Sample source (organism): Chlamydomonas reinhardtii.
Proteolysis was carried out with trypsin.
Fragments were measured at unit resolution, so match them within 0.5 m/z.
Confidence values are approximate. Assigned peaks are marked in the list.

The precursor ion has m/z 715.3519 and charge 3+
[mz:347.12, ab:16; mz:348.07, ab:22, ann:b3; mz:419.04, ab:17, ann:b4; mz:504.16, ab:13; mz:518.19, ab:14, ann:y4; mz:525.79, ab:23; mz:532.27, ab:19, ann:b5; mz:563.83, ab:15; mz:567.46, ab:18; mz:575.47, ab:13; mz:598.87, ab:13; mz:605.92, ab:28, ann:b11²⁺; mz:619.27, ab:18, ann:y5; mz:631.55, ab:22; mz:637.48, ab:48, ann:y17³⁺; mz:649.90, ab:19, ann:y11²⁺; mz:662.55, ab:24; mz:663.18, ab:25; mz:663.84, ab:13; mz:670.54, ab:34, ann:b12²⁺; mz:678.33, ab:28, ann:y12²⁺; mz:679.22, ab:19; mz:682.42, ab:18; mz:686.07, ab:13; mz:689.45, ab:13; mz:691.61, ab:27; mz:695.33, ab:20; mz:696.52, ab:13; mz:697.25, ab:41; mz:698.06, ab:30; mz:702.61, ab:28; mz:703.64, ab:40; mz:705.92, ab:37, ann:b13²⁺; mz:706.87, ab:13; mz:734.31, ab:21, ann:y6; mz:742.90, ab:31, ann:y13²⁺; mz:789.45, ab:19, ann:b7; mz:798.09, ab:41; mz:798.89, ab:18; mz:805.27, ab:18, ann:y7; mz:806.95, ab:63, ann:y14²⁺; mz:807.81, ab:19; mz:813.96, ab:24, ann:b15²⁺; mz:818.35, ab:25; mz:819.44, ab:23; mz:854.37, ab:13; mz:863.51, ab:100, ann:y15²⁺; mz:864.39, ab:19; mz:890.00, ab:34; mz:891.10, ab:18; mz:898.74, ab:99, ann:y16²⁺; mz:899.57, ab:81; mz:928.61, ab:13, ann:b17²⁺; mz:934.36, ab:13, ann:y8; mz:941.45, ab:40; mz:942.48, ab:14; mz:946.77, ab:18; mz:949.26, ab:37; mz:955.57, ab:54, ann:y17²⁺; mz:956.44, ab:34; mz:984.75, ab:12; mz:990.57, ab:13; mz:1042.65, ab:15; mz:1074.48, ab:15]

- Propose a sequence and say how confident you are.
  {"AYLALQEGHVQEADTQTNR": 0.99}

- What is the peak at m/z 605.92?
  The signal at m/z 605.92 is annotated b11²⁺: the first 11 residues (AYLALQEGHVQ), charge 2+.

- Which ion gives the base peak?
  At m/z 863.51: y15²⁺, corresponding to the last 15 residues (LQEGHVQEADTQTNR), charge 2+.

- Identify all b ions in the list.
  b3, b4, b5, b7, b11, b12, b13, b15 and b17.